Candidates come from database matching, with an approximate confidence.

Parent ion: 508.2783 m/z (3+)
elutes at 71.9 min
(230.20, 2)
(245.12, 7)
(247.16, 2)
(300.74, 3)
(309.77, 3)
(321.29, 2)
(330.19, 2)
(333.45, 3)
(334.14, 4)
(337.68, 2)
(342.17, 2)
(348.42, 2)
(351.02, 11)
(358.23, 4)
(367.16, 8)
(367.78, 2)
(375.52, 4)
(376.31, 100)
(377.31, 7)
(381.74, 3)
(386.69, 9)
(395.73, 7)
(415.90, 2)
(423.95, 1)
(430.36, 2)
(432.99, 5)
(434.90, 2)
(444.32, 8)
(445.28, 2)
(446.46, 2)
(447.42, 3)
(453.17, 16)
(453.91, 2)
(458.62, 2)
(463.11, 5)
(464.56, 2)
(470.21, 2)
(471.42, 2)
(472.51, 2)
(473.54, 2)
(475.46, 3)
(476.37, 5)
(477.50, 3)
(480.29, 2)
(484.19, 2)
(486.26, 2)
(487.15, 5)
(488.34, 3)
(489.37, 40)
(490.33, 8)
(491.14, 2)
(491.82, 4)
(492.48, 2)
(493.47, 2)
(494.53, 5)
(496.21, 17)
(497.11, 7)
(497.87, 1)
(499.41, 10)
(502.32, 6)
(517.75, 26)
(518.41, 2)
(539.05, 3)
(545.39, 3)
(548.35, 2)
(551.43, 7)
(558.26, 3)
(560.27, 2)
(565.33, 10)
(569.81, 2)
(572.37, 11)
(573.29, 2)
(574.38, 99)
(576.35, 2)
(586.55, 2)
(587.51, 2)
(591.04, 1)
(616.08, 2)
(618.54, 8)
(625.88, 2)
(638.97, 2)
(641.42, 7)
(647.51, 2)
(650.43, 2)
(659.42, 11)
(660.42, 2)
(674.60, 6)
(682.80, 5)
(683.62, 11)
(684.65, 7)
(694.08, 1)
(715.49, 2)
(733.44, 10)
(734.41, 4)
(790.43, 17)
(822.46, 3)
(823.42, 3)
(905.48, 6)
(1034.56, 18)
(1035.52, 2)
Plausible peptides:
1. (+229.16)-DVQSMDELK(+229.16) (almost certain)
Chemical formula: C59[13C]8H113N13[15N]2O22S | Calculated mass: 1521.8114 Da | Matched intensity: 63% | Bond coverage: 7 of 8 | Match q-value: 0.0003 | Measured neutral mass: 1521.813 Da | Order taken from the database: D1-V2
Fragment ions: 376.31 -> y1, 574.38 -> b8^2, 489.37 -> y2, 517.75 -> b7^2, 1034.56 -> b7, 790.43 -> b5, 453.17 -> b6^2, 572.37 -> b3, 659.42 -> b4, 565.33 -> b8-H2O^2, 733.44 -> y4, 386.69 -> b5-H2O^2, 444.32 -> b2, 490.33 -> y2 isotope, 618.54 -> y3, 395.73 -> b5^2, 377.31 -> y1 isotope, 641.42 -> b4-H2O, 905.48 -> b6, 476.37 -> y6^2, 734.41 -> y4 isotope, 330.19 -> b4^2, 445.28 -> b2 isotope, 660.42 -> b4 isotope, 1035.52 -> b7 isotope, 573.29 -> b3 isotope

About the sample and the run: The specimen is from Homo sapiens. Protein digestion was performed with trypsin. Recorded with CID fragmentation (instrument: Orbitrap Fusion Lumos). Fragments were measured at unit resolution, so match them within 0.5 m/z.